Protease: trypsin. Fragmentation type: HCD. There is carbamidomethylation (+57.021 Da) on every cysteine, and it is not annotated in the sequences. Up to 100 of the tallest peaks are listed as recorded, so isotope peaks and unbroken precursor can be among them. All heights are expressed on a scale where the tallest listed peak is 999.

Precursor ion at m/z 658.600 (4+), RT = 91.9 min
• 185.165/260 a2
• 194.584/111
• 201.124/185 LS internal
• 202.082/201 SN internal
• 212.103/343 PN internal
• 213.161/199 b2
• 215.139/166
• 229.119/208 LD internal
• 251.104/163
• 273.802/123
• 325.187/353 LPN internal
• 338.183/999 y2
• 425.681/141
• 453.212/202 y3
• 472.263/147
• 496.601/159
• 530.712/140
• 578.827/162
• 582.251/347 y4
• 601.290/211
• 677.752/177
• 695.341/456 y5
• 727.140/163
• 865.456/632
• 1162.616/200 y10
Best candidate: VLPNLFELDLSNNPSLGLLEDYR (90%)
Modifications: none
Formula: C119H187N29O38
Theoretical neutral mass: 2630.3592 Da
Bond coverage: 6 of 22
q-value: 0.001
Neutral mass: 2630.371 Da
Residues whose order the peaks leave open: V1-L2, P3-N13, P14-L18, Y22-R23